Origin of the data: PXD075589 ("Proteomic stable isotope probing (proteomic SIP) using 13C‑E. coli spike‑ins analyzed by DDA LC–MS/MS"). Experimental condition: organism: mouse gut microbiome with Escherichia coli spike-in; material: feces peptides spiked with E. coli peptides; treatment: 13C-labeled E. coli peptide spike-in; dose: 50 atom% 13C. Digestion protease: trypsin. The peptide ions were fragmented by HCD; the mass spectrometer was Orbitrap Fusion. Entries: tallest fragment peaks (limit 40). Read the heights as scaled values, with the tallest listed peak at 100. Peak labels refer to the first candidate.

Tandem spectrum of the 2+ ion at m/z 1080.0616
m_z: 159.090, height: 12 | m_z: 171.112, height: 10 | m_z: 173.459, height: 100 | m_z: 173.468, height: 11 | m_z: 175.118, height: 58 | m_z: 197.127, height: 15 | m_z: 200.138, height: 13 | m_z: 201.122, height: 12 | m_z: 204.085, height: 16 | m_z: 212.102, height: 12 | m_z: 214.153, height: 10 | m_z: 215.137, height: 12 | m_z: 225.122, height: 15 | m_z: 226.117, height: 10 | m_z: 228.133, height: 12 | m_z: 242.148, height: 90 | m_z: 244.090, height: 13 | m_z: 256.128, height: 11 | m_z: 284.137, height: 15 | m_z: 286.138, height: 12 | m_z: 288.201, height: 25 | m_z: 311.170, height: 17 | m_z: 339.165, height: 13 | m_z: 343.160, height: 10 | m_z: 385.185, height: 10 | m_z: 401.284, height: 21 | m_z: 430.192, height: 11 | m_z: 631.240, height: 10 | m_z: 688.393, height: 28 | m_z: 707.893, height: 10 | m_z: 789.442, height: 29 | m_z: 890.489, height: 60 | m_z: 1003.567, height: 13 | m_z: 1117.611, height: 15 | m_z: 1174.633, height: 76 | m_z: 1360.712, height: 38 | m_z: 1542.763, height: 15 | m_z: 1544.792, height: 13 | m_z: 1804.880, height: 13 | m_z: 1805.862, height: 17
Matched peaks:
ion	m/z
y1	175.118
y2	288.201
y3	401.284
y6	688.393
y7	789.442
y8	890.489
y9	1003.567
y10	1117.611
y11	1174.633
y12	1360.712
y17	1804.880
b2	242.148
b2-NH3	225.122
a2	214.153
internal LG	171.112
internal IT-H2O	197.127
internal NI-CO	200.138
internal IT	215.137
internal NI	228.133
internal DQ	244.090
imm(W)	159.090
Call: LQLGGSDQWGNITTGTELIR (prob. 99%)
Calculated mass: 2158.1018 Da; Intensity explained: 64%; Cleavages seen: 12 of 19; Precursor neutral mass: 2158.109 Da